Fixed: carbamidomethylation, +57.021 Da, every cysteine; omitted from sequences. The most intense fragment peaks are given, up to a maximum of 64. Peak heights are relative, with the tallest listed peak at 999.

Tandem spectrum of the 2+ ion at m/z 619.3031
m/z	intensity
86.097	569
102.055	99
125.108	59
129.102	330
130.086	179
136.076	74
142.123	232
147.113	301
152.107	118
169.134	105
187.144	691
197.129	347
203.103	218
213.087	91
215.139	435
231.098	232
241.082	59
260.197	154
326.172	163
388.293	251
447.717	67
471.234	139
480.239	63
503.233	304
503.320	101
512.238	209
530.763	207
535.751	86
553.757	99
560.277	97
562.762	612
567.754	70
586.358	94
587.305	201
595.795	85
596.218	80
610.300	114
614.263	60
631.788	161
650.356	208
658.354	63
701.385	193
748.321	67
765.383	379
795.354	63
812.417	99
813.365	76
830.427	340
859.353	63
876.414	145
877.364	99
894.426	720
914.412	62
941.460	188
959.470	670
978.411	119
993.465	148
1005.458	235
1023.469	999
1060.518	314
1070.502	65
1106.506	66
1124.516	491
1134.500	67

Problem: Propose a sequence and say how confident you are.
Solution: LTEEDM[Oxidation]DKLK
Confidence: 0.99
Also possible: none in contention

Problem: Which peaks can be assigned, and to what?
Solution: 147.113: y1, 260.197: y2, 388.293: y3, 503.320: y4, 650.356: y5, 765.383: y6, 894.426: y7, 447.717: y7^2, 1023.469: y8, 512.238: y8^2, 1124.516: y9, 562.762: y9^2, 215.139: b2, 978.411: b8, 129.102: y1-18, 130.086: y1-17, 586.358: y5-64, 701.385: y6-64, 830.427: y7-64, 876.414: y7-18, 959.470: y8-64, 1005.458: y8-18, 480.239: y8-64^2, 503.233: y8-18^2, 1060.518: y9-64, 1106.506: y9-18, 530.763: y9-64^2, 553.757: y9-18^2, 197.129: b2-18, 326.172: b3-18, 914.412: b8-64, 187.144: a2, 587.305: precursor-64^2, 610.300: precursor-18^2, 203.103: internal-TE-28, 213.087: internal-TE-18, 231.098: internal-TE, 86.097: imm L/I, 102.055: imm E

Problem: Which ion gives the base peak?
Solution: m/z: 1023.469 | Ion: y8 | Description: the last 8 residues (EEDMDKLK), charge 1+

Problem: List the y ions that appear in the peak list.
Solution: y1, y2, y3, y4, y5, y6, y7, y8 and y9.

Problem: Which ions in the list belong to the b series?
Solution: b2 and b8.

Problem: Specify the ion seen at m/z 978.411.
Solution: The signal at m/z 978.411 corresponds to b8, namely the first 8 residues (LTEEDMDK), charge 1+.